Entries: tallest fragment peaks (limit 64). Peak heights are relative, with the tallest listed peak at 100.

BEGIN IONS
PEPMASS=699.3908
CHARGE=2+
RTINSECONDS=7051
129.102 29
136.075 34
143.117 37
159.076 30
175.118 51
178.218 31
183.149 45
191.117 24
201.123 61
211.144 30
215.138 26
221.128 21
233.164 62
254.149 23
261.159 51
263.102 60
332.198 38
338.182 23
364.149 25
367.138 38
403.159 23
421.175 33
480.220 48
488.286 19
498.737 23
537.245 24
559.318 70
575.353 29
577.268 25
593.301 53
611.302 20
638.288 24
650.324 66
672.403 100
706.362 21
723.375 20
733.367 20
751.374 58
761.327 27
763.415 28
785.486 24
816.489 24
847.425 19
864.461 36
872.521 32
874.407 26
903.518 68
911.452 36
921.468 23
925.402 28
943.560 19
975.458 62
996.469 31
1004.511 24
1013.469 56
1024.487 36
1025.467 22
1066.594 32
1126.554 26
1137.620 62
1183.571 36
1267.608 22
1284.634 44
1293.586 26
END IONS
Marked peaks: 175.118: y1 +R, 575.353: y5, 816.489: y7 +QL, 903.518: y8 +S, 1066.594: y9 +Y, 1137.620: y10 +A, 261.159: b2 +LF, 332.198: b3 +A, 233.164: a2, 136.075: imm Y
Plausible peptides: {"LFAYSQLTSLVR": "secure"}
Modifications: none; Monoisotopic mass: 1396.7715 Da; Mass error: -3.1 ppm; Intensity explained: 20%; From protein: Isoform Alpha-1 of N-chimaerin (CHN1, P15882-2); Location: 53-64; Order taken from the database: L1-F2, Q6-L7, T8-V11

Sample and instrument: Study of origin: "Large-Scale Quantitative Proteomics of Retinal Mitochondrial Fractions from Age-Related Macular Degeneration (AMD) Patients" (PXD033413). The sample originates from Homo sapiens. Experimental condition: material: retinal pigment epithelium, organelle-enriched fraction; clinical group: early AMD (Minnesota Grading System stage 2). Proteins were proteolysed with trypsin. Analysis was carried out on Orbitrap Fusion Lumos.